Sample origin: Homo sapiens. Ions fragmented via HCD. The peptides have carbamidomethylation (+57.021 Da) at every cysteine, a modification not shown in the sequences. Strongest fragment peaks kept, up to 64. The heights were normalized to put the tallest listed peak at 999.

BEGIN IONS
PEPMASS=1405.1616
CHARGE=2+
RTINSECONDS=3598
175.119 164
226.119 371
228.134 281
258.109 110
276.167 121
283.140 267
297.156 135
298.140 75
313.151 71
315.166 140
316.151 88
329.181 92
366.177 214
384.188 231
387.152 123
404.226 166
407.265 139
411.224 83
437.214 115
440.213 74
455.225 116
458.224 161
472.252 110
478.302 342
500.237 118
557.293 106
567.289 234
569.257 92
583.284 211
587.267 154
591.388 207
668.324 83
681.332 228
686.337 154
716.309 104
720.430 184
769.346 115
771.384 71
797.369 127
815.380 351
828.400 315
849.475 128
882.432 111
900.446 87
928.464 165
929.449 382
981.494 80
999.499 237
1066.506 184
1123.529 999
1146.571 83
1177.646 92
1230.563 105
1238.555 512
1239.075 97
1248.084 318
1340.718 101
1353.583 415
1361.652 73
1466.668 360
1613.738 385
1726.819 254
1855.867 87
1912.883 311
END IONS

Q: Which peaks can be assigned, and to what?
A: y9 at 1123.529 | y10 at 1238.555 | y11 at 1353.583 | y13 at 1613.738 | y7 at 929.449 | int(PQ) at 226.119 | y12 at 1466.668 | y22(2+) at 1248.084 | y6 at 828.400 | y16 at 1912.883 | b2 at 228.134 | int(PQG) at 283.140 | y14 at 1726.819 | y4 at 567.289 | int(PQGT) at 384.188 | y5 at 681.332 | int(PQGTAQ) at 583.284 | y8 at 1066.506 | y3 at 404.226 | y1 at 175.119 | b3 at 315.166 | b3-18 at 297.156 | y2 at 276.167 | int(PQGTA) at 455.225 | y22-18(2+) at 1239.075 | y15 at 1855.867 | int(SPQ) at 313.151

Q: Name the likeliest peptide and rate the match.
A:
#1 [Carbamyl]-ALSPQGTAQGELFLDDGHTFNYQTR	99%

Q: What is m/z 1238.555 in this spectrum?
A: m/z: 1238.555 | Ion: y10 | Description: the last 10 residues (DGHTFNYQTR), charge 1+

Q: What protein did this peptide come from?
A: Neutral alpha-glucosidase AB (GANAB, Q14697), residues 833 to 857.